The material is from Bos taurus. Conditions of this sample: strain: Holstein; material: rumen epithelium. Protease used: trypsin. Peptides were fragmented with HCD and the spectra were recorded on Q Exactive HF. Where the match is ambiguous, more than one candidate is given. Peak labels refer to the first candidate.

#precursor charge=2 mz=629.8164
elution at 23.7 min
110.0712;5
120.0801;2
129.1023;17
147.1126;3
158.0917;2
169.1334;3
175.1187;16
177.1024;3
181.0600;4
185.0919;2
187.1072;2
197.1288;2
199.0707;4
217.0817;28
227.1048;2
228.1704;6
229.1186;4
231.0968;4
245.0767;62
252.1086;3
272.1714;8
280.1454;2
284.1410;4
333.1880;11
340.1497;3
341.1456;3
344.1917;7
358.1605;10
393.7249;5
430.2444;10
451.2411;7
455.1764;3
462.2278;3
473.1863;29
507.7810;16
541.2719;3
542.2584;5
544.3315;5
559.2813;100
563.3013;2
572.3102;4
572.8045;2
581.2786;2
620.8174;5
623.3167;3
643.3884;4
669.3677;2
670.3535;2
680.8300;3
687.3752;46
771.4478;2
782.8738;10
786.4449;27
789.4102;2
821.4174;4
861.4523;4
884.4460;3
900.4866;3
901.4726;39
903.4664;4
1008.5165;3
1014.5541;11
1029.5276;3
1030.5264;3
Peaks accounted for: y1 +R = 175.1187 | y3 +GT = 333.1880 | y4 +E = 462.2278 | y5 +P = 559.2813 | y5++ = 280.1454 | y6 +K = 687.3752 | y6++ = 344.1917 | y7 +V = 786.4449 | y7++ = 393.7249 | y8 +D = 901.4726 | y8++ = 451.2411 | y9 +L = 1014.5541 | y9++ = 507.7810 | b2 +DE = 245.0767 | b3 +L = 358.1605 | b4 +D = 473.1863 | y1-NH3 = 158.0917 | y5-H2O = 541.2719 | y5-NH3 = 542.2584 | y6-H2O = 669.3677 | y6-NH3 = 670.3535 | y8-NH3 = 884.4460 | y10-H2O++ = 563.3013 | b3-H2O = 340.1497 | b4-H2O = 455.1764 | a2 = 217.0817 | precursor-H2O++ = 620.8174 | VK internal = 228.1704 | LD internal = 229.1186
Best match: DELDVKPEGTR (confident, 99%)
Modified residues: none | Molecular formula: C52H87N15O21 | Precursor error: -1.5 ppm | Explained intensity: 76% | From protein: Collagen alpha-3(VI) chain (COL6A3, E1BB91) | Location: 863-873 | Termini: one end was not made by the enzyme